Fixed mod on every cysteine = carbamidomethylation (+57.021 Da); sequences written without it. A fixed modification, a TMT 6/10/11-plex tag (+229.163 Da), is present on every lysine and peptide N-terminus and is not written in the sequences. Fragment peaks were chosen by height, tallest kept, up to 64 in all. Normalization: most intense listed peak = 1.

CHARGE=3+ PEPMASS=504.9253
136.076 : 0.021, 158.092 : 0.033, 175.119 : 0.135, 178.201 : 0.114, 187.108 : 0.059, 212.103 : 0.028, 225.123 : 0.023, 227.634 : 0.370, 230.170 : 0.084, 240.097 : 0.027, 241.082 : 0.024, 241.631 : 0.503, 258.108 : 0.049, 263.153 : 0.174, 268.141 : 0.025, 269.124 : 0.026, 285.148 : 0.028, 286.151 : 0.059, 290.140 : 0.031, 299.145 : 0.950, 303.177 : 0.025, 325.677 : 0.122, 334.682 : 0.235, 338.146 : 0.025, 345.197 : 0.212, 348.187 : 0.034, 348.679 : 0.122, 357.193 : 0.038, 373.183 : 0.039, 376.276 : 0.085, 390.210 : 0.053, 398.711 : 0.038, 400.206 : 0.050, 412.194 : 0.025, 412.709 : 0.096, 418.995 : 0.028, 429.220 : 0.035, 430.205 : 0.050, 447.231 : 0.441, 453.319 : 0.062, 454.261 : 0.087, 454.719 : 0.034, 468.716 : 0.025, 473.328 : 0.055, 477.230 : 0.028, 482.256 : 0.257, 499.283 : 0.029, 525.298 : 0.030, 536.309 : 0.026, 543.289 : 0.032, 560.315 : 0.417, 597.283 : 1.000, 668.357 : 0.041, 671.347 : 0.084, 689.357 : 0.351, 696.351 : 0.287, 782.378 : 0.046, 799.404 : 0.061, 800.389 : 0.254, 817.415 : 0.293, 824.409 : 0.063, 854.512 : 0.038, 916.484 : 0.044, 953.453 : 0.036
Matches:
1) DHDVQELGSQR (99%)
PTMs: only the fixed ones
Theoretical neutral mass: 1511.7531 Da
Precursor error: +0.6 ppm
Matched intensity: 77%
Cleavages seen: 10 of 10
Source protein: Ribonuclease P protein subunit p29 (Pop4, Q9CR08)
Protein's organism: Mus musculus
Measured neutral mass: 1511.754 Da
Stretches of unproven order: none
Peak labels: [(597.283, "b3"), (299.145, "b3 2+"), (241.631, "b2 2+"), (447.231, "y4"), (560.315, "y5"), (689.357, "y6"), (817.415, "y7"), (696.351, "b4"), (482.256, "b2"), (800.389, "y7-NH3"), (345.197, "b1"), (175.119, "y1"), (348.679, "b4 2+"), (412.709, "b5 2+"), (454.261, "a2"), (230.170, "cleaved tag"), (671.347, "y6-H2O"), (824.409, "b5"), (799.404, "y7-H2O"), (286.151, "y2-NH3"), (390.210, "y3"), (430.205, "y4-NH3"), (400.206, "y7-H2O 2+"), (258.108, "internal QE"), (916.484, "y8"), (668.357, "a4"), (373.183, "y3-NH3"), (953.453, "b6"), (429.220, "y4-H2O"), (158.092, "y1-NH3"), (543.289, "y5-NH3"), (290.140, "b3-H2O 2+"), (477.230, "b6 2+"), (240.097, "internal QE-H2O"), (468.716, "b6-NH3 2+"), (303.177, "y2")]

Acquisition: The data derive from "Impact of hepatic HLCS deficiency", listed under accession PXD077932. The sample derives from Mus musculus. Experimental condition: run type: fraction series; material: liver; genotype: Hlcs floxed; time: 24 h fasted; tmt mix: eGFP-injected control and iCre-injected Hlcs liver knockout; fraction: 14. Enzyme used for proteolysis: trypsin. The spectra come from Orbitrap Fusion Lumos, and fragmentation was by HCD.